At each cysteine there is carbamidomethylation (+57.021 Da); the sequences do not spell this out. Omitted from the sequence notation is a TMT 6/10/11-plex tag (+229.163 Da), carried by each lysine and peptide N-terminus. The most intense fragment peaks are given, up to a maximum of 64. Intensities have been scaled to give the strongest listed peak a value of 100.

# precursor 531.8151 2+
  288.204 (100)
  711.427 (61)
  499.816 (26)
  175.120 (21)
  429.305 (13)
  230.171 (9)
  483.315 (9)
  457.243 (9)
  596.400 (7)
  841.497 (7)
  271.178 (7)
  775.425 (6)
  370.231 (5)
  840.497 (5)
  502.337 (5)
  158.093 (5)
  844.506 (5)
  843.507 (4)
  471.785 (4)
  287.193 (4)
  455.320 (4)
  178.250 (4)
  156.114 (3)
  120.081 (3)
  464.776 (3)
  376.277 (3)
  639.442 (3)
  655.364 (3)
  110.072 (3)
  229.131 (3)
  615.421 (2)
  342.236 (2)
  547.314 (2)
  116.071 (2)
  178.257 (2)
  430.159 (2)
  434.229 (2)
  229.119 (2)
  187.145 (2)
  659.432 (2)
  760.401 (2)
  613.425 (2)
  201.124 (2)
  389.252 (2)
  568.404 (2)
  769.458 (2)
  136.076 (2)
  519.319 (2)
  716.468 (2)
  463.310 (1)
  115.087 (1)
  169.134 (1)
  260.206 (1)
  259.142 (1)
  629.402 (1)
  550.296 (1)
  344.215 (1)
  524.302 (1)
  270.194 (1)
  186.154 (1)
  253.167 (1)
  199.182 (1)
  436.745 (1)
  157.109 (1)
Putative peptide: GM[Oxidation]ILDLR [very high]
Modifications: oxidation on M2
Molecular formula: C43[13C]4H84N11[15N]O13S
Theoretical neutral mass: 1061.6106 Da
Precursor error: +4.7 ppm
Intensity explained: 68%
Bond coverage: 5 of 6
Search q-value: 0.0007
Protein match: Carboxyl-terminal protease (Dhaf_4739, B8FYY2)
Position in protein: 233-239
Residues whose order the peaks leave open: L4-D5
Ions assigned: {"157.109": "y1-H2O", "158.093": "y1-NH3", "175.120": "y1", "230.171": "cleaved tag", "270.194": "y2-H2O", "271.178": "y2-NH3", "287.193": "b1", "288.204": "y2", "370.231": "b2-CH4SO", "434.229": "b2", "483.315": "b3-CH4SO", "499.816": "prec-CH4SO²⁺", "519.319": "a3", "547.314": "b3", "596.400": "b4-CH4SO", "629.402": "y5", "711.427": "b5-CH4SO", "775.425": "b5"}

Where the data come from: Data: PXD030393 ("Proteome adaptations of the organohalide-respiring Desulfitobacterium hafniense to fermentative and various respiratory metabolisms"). Species of origin: Desulfitobacterium hafniense DCB-2. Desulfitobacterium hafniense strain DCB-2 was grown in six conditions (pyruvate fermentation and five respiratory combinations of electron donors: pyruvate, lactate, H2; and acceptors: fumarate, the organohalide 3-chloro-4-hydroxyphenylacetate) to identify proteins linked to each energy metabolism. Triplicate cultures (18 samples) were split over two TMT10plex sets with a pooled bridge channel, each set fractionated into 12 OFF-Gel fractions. Conditions of this sample: strain: DCB-2; material: cells; extract: OFF-Gel peptide fraction; fraction: 04. Digest: trypsin. The mass spectrometer used was Orbitrap Fusion Lumos, with HCD as the fragmentation method.